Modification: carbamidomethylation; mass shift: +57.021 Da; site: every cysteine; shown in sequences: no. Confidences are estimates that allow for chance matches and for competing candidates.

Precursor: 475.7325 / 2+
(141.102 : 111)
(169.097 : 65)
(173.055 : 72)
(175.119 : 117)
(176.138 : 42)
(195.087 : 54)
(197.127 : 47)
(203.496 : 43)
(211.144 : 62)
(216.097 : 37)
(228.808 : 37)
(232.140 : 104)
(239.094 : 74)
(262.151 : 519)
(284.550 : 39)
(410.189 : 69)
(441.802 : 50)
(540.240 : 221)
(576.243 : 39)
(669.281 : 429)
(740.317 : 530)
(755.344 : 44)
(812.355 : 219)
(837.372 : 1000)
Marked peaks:
  141.10 PA-CO internal
  169.10 PA internal
  175.12 y1
  211.14 b2
  262.15 y2
  410.19 y7-H2O^2
  540.24 y4
  669.28 y5
  740.32 y6
  837.37 y7
Leading candidate: LPAEYDSR (confidence 99%)
Mods: none | Calculated mass: 949.4505 Da | Mass error: -0.1 ppm | Backbone bonds with an ion: 6 of 7 | From protein: 26S protease regulatory subunit 6A (rpt-5, O76371) | Location: 155-162 | Organism: Caenorhabditis elegans | Precursor neutral mass: 949.450 Da

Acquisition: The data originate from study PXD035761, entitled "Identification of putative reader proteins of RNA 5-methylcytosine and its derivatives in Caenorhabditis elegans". Species of origin: Caenorhabditis elegans. RNA pulldown study to find proteins that read 5-methylcytosine (m5C) and its oxidised derivatives (hm5C, hm5Cm, f5C) in C. elegans. Biotinylated RNA baits carrying modified cytosines in single-strand, double-strand and loop contexts were incubated with whole-worm lysates from gravid adults, with beads-only and unmodified-C baits as controls, in biological triplicate. Experimental condition: material: whole worm lysate, RNA bait pulldown; time: gravid adult; medium: NGM plates with E. coli HB101. Digestion of the proteins employed trypsin. Mass spectrometer used: Q Exactive. Fragment peaks have been charge-reduced to 1+ wherever their charge could be determined.